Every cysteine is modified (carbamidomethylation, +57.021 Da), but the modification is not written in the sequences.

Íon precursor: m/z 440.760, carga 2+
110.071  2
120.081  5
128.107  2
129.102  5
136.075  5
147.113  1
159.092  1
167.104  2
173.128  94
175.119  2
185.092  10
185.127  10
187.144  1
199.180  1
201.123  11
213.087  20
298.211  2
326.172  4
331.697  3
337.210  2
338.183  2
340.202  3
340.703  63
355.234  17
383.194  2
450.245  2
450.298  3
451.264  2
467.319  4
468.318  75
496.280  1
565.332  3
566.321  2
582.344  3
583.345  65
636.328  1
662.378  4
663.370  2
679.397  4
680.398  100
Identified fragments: 185.127: y1, 298.211: y2, 355.234: y3, 468.318: y4, 583.345: y5, 680.398: y6, 340.703: y6(2+), 201.123: b2, 565.332: y5-H2O, 566.321: y5-NH3, 663.370: y6-NH3, 331.697: y6-H2O(2+), 173.128: a2, 185.092: int PD-CO, 213.087: int PD, 326.172: int LPD, 383.194: int PDLG, 496.280: int PDLGL
Interpretation: SLPDLGLR[+10.0083]
ID confidence: 99%
PTMs: a heavy SILAC label on R8
Elemental formula: C32[13C]6H67N7[15N]4O12
Calculated monoisotopic mass: 879.5053 Da
Explained intensity: 89%
Bond coverage: 6 of 7
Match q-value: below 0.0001
Organism: Homo sapiens
Neutral mass: 879.505 Da

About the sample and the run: The sample was obtained from Homo sapiens. Conditions of this sample: strain: PC-3; material: cells; extract: streptavidin pull-down of APEX-biotinylated proteins; silac mix: light empty-vector APEX control and heavy APEX-G3BP1. Digestion was done with trypsin. Measured on Orbitrap Fusion Lumos (HCD).